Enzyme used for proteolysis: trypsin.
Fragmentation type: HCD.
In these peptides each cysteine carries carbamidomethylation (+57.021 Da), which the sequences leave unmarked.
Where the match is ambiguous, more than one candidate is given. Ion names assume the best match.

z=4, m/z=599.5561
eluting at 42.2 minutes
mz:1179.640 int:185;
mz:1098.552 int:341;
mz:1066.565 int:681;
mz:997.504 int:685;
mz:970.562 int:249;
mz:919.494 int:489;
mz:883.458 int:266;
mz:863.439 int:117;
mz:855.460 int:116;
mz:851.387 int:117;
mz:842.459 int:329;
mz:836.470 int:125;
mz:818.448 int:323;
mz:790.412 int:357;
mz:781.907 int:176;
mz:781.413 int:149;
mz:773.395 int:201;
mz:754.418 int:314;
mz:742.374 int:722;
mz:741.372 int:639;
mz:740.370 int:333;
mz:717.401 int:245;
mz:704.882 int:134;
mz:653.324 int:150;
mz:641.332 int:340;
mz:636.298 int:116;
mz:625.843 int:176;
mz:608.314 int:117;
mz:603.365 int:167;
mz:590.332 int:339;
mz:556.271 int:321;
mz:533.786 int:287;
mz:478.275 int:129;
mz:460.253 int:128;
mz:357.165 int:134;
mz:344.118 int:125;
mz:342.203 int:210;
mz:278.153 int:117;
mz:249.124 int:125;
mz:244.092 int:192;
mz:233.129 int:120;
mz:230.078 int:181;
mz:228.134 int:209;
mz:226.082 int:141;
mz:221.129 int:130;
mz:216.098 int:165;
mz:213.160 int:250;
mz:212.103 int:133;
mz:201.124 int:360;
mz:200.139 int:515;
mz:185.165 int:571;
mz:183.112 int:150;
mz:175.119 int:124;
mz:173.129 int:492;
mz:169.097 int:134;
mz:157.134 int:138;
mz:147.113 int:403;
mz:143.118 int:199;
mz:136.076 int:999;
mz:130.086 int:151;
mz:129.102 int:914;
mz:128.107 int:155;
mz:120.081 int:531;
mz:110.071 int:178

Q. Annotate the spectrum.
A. 147.11 (y1 +K); 717.40 (y7); 818.45 (y8 +T); 919.49 (y9 +T); 460.25 (y9^2); 1066.57 (y10 +F); 533.79 (y10^2); 1179.64 (y11 +I); 590.33 (y11^2); 625.84 (y12^2 +A); 704.88 (y14^2 +GT); 790.41 (y16^2 +GN); 213.16 (b2 +IV); 556.27 (b5 +NDN); 653.32 (b6 +P); 129.10 (y1-H2O); 130.09 (y1-NH3); 781.41 (y16-H2O^2); 781.91 (y16-NH3^2); 863.44 (y17-NH3^2); 636.30 (b6-NH3); 185.17 (a2); 212.10 (internal NP); 216.10 (internal TN); 221.13 (internal FT-CO); 230.08 (internal ND); 249.12 (internal FT); 344.12 (internal NDN); 120.08 (F immonium); 136.08 (Y immonium)

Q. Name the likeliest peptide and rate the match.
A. IVNDNPYGNGTAIFTTNGATARK (99%)

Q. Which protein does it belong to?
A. Methylmalonate-semialdehyde/malonate-semialdehyde dehydrogenase [acylating], mitochondrial (Aldh6a1, Q9EQ20, Mus musculus), residues 437 to 459.

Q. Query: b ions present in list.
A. b2, b5 and b6.